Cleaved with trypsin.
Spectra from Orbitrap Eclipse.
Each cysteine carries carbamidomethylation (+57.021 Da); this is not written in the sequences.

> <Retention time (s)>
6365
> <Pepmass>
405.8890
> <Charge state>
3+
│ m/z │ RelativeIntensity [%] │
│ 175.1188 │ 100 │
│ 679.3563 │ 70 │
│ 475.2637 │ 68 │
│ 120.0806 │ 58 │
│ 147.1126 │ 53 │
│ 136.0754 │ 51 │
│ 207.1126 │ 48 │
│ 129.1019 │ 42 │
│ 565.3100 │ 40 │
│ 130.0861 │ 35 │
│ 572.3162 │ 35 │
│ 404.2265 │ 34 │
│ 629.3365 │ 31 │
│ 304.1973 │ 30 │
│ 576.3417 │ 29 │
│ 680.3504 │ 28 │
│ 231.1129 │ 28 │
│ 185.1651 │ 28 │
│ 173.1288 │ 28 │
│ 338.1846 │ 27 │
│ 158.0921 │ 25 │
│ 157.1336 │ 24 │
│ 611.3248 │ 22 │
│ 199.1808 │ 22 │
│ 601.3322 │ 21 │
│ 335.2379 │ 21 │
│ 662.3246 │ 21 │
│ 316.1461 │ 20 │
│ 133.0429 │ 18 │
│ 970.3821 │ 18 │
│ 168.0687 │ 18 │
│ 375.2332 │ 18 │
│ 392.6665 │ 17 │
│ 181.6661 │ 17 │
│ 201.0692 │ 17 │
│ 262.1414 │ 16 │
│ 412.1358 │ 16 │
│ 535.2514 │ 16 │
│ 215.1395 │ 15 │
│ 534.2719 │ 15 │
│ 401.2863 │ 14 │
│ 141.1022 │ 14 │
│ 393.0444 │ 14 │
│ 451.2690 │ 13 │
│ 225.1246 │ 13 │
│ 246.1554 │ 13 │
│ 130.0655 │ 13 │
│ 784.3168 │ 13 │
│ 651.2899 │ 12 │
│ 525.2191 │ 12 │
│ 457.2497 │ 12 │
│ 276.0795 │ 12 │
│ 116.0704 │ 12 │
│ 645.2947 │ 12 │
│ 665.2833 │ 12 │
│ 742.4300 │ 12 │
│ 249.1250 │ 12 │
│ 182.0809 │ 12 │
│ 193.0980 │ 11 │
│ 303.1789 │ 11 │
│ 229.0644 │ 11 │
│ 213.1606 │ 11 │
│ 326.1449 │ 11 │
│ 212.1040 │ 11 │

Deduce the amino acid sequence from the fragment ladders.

The neutral mass calculated from the precursor m/z 405.8890 and charge 3+ is 1214.645 Da.

y series | from C-terminus | start H2O + H+ (19.018):
y1 175.1188: +156.1010 = R
y2 303.1789: +128.0601 = Q
y3 404.2265: +101.0476 = T
y4 475.2637: +71.0372 = A
y5 572.3162: +97.0525 = P
y6 629.3365: +57.0203 = G
y7 742.4300: +113.0935 = L/I
From: last y ion; to: whole peptide (MH+); difference: 473.22 = an open gap

These singly charged ions give only part of the sequence: [gap 473.22]LGPATQR. Each L may be isoleucine.

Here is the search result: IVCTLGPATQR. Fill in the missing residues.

The gap of 473.22 is IVC(+57.02)T, calculated 473.231.
The peptide's calculated mass is 1214.644 Da.

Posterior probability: 0.99
Peaks accounted for:
175.1188 → y(1)+
303.1789 → y(2)+
404.2265 → y(3)+
475.2637 → y(4)+
572.3162 → y(5)+
629.3365 → y(6)+
742.4300 → y(7)+
213.1606 → b(2)+
158.0921 → y(1)-NH3+
457.2497 → y(4)-H2O+
611.3248 → y(6)-H2O+
185.1651 → a(2)+
133.0429 → C(cam) immonium